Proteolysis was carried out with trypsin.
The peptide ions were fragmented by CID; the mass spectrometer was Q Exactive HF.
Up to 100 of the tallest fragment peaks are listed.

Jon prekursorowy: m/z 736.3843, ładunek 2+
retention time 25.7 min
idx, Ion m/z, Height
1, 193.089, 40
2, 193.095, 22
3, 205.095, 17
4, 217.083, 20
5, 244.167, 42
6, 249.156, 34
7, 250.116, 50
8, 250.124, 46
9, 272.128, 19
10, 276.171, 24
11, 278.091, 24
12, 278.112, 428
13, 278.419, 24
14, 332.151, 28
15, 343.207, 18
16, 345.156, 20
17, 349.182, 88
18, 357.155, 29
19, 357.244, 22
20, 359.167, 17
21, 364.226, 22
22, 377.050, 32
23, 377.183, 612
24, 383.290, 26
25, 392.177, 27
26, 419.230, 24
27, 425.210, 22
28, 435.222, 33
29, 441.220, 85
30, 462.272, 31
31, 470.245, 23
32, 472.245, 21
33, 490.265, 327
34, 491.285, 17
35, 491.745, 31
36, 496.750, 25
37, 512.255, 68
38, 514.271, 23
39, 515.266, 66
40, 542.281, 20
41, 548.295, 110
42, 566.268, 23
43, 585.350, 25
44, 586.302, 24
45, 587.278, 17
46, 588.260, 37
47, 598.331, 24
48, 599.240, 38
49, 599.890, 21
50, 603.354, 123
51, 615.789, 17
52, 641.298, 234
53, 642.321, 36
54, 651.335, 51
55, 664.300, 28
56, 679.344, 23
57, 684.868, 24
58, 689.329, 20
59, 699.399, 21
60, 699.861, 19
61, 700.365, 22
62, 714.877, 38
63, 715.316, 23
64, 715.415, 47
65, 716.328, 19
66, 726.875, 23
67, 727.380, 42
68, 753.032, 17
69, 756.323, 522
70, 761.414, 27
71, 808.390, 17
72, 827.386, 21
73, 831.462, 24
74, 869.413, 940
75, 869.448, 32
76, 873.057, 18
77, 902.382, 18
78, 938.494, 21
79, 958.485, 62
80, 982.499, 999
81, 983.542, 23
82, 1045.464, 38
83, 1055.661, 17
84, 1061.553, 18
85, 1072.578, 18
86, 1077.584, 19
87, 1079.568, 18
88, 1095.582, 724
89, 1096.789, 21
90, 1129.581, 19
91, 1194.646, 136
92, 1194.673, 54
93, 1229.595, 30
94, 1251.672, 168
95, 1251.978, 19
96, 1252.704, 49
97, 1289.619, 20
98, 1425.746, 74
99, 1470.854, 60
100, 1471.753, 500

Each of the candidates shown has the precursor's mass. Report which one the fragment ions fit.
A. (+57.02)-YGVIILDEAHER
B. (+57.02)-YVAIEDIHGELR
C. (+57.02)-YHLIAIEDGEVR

Selected: A, (+57.02)-YGVIILDEAHER.

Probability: 0.85
Fragment assignments: a1 193.095, a2 250.116, b2 278.112, a3 349.182, b3-H2O 359.167, b3 377.183, y3 441.220, a4 462.272, b4 490.265, y8++ 491.745, y4 512.255, y9++ 548.295, b5-H2O 585.350, b5 603.354, y5 641.298, prec-H2O++ 727.380, y6 756.323, b7 831.462, y7 869.413, y8 982.499, y9-H2O 1077.584, y9 1095.582, y10 1194.646, y11 1251.672, prec 1471.753